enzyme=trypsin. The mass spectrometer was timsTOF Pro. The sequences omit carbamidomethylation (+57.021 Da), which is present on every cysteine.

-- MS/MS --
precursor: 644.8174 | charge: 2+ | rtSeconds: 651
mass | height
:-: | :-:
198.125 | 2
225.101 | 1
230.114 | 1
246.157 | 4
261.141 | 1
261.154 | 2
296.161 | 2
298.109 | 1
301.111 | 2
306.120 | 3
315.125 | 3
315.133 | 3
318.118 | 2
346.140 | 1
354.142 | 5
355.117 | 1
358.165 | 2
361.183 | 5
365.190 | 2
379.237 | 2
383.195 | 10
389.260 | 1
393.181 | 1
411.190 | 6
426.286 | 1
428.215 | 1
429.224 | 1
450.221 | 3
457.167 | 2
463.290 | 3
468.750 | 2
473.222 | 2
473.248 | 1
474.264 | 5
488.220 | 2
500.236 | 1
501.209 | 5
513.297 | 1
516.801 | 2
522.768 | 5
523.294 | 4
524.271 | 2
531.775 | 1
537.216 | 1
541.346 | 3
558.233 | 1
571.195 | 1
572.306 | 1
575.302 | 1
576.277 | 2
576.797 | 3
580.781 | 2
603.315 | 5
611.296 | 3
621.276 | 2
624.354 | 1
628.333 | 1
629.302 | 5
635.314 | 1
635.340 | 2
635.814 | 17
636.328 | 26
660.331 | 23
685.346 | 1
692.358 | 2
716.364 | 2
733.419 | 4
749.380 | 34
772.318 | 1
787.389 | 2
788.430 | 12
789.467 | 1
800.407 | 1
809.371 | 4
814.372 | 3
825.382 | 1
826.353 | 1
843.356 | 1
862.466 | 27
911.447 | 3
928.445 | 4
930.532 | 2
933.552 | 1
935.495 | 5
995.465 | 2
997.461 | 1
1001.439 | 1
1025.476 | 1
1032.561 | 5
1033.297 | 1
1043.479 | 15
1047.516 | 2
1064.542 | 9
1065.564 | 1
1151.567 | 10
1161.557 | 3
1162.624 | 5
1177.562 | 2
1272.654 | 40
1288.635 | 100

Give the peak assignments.
246.157 y2 +AR | 361.183 y3 +D | 474.264 y4 +I | 603.315 y5 +E | 660.331 y6 +G | 788.430 y7 +K | 935.495 y8 +F | 1064.542 y9 +E | 1151.567 y10 +S | 576.277 y10++ | 225.101 b2 +HS | 354.142 b3 +E | 501.209 b4 +F | 629.302 b5 +K | 928.445 b8 +GEI | 1043.479 b9 +D | 1047.516 y9-NH3 | 611.296 b5-H2O | 1025.476 b9-H2O | 635.814 precursor-H2O++ | 1288.635 precursor

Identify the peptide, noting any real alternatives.
HSEFKGEIDAR (99%)

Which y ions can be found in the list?
y2, y3, y4, y5, y6, y7, y8, y9 and y10.